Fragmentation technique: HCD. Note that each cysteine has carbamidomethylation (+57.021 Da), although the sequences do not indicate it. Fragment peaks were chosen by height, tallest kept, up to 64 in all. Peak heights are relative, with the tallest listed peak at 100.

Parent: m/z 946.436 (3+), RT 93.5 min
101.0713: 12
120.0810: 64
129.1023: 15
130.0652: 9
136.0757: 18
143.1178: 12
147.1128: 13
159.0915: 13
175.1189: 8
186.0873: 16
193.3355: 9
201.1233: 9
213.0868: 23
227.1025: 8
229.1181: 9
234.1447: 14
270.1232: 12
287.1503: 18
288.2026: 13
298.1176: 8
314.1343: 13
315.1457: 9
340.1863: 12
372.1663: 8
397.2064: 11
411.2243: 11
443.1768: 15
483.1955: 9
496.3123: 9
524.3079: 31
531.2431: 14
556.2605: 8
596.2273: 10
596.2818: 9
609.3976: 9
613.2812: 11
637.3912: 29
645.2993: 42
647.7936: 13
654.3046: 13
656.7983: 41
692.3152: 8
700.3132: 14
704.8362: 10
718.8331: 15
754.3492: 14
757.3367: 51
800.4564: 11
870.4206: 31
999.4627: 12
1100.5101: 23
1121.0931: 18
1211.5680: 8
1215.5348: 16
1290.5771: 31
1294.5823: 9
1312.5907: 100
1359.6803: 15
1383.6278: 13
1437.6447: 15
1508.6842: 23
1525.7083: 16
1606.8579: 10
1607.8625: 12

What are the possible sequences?
1) QWGQIVDHDLDFAPDTELGSSEYSK (99%)

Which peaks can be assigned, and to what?
y12 at 1312.5907; imm F at 120.0810; y7 at 757.3367; b11-18^2 at 645.2993; y12^2 at 656.7983; y8 at 870.4206; b11-17 at 1290.5771; y10 at 1100.5101; b13-17 at 1508.6842; int PD at 213.0868; a2 at 287.1503; imm Y at 136.0757; b13 at 1525.7083; y11 at 1215.5348; int GQ at 186.0873; y1-18 at 129.1023; b12-17 at 1437.6447; b12-18^2 at 718.8331; int PDTE at 443.1768; y6 at 700.3132; y2 at 234.1447; b9-18^2 at 531.2431; b13-18^2 at 754.3492; int PDT at 314.1343; y13 at 1383.6278; y12-18^2 at 647.7936; imm W at 159.0915; y1 at 147.1128; b11^2 at 654.3046; y9 at 999.4627; a1 at 101.0713; y3 at 397.2064; y5 at 613.2812; int DL-28 at 201.1233; b2 at 315.1457; b4-17 at 483.1955; int DL at 229.1181; y12-18 at 1294.5823; b5-17 at 596.2818; b3 at 372.1663; int PDTEL at 556.2605; b2-17 at 298.1176; y13^2 at 692.3152

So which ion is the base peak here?
Assignment for m/z 1312.5907: y12, i.e. the last 12 residues (PDTELGSSEYSK), charge 1+.

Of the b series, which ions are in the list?
b2, b3, b11 and b13.

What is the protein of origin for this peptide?
Lactoperoxidase (LPO, P22079), residues 219 to 243.